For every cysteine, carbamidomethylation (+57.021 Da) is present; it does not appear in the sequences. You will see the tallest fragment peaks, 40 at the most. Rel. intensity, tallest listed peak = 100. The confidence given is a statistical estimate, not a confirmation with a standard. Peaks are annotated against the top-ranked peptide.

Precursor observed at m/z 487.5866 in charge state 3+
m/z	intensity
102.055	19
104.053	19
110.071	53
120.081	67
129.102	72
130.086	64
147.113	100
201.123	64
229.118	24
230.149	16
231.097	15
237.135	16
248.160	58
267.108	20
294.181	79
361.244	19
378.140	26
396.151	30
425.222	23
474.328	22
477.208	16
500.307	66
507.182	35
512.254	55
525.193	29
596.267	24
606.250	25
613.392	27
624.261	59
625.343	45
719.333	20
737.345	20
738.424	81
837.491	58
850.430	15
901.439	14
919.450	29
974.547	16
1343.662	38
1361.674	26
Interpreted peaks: 147.113 y1+; 294.181 y2+; 425.222 y3+; 512.254 y4+; 625.343 y5+; 738.424 y6+; 837.491 y7+; 974.547 y8+; 1361.674 y11+; 229.118 b2+; 624.261 b5+; 129.102 y1-H2O+; 130.086 y1-NH3+; 1343.662 y11-H2O+; 606.250 b5-H2O+; 201.123 a2+; 596.267 a5+; 237.135 HV internal; 267.108 EH internal; 378.140 EEH-H2O internal; 396.151 EEH internal; 525.193 EEEH internal; 102.055 imm. E; 104.053 imm. M; 110.071 imm. H; 120.081 imm. F
Rank 1: VEEEHVILSMFK
Match confidence: firm, 99%
Calculated mass: 1459.7381 Da; Error: -0.1 ppm; Backbone bonds with an ion: 10 of 11; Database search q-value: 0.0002

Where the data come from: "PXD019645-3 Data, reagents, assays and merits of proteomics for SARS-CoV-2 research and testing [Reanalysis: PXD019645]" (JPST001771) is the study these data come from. Cell lysates digested, peptides fractionated into many fractions (possibly stable isotope labelled), analysed by LC-MS/MS on an Orbitrap Fusion Lumos; reanalysed with MaxQuant. Enzyme used for proteolysis: trypsin. MS instrument: Orbitrap Fusion Lumos.